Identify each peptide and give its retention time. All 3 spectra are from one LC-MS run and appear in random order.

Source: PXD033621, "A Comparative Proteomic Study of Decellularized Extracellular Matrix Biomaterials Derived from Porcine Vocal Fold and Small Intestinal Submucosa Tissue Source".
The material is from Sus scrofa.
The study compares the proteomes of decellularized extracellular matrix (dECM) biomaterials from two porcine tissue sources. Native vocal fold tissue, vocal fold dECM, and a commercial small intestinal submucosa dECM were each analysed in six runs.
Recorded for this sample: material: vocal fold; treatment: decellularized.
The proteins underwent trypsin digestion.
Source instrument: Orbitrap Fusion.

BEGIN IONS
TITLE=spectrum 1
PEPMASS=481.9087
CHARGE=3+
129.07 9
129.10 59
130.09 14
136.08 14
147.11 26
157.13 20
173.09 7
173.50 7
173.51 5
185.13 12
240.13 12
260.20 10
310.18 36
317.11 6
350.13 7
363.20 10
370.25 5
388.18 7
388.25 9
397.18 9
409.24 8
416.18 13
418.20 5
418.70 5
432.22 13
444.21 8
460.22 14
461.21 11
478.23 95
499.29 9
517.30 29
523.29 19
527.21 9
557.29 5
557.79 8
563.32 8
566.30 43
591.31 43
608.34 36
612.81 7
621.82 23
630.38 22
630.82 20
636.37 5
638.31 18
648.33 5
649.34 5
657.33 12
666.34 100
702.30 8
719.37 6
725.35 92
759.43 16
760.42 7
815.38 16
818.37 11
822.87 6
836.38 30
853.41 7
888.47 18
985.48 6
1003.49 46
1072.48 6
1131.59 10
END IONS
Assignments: {"129.10": "y1-H2O", "130.09": "y1-NH3", "136.08": "immonium Y", "147.11": "y1", "310.18": "y2", "317.11": "internal-SDN", "350.13": "internal-AYD", "363.20": "b3", "409.24": "y3", "416.18": "internal-SDNV", "418.20": "y7-H2O++", "418.70": "y7-H2O++ 13C", "444.21": "internal-DLQS", "460.22": "b4-H2O", "461.21": "b4-NH3", "478.23": "b4", "523.29": "y4", "563.32": "a5", "591.31": "b5", "638.31": "y5", "719.37": "b6", "725.35": "y6", "836.38": "y7-NH3", "853.41": "y7"}
Putative peptide: KAYDLQSDNVYK, confident, 99%
Another precursor seems to contribute: IAEKDEEIEQLK/3 at m/z 482.26, with b2 185.13, y2 260.20, y3 388.25, y4 517.30, b5 557.29, y5 630.38, y6 759.43, b7 815.38, y7 888.47, y8 1003.49, y9 1131.59
tR = 28.4 min

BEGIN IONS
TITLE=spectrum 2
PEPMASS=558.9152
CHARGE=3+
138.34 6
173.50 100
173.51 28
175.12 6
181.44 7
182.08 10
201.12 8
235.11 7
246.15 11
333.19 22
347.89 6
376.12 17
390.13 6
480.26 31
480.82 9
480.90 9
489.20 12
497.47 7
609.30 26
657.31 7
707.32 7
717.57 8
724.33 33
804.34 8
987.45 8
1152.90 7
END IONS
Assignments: {"175.12": "y1", "201.12": "internal-LS", "235.11": "internal-FS", "246.15": "y2", "333.19": "y3", "376.12": "b3", "390.13": "internal-C[+58.0055]DL", "480.26": "y4", "489.20": "b4", "609.30": "y5", "724.33": "y6", "804.34": "b7"}
Putative peptide: VC[+58.0055]DLLSDFDEFSAR, confident, 99%
tR = 119.8 min

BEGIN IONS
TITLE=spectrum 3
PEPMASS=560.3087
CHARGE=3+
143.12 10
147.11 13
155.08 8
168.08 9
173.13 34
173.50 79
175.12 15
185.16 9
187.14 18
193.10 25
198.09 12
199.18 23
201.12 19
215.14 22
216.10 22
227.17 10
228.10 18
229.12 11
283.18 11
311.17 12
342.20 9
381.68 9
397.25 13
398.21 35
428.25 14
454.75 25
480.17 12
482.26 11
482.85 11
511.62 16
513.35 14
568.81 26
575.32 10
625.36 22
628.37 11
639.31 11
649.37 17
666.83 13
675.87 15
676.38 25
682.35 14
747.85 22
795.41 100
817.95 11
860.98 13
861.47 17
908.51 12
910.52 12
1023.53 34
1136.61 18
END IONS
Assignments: {"175.12": "y1", "198.09": "b3-H2O", "216.10": "b3", "311.17": "b4-H2O", "342.20": "internal-LID", "398.21": "y7++", "454.75": "y8++", "568.81": "y10++", "625.36": "y11++", "675.87": "y12++", "795.41": "y7", "908.51": "y8", "1023.53": "y9", "1136.61": "y10"}
Putative peptide: GASLTLIDLPGHESLR, confident, 99%
tR = 77.7 min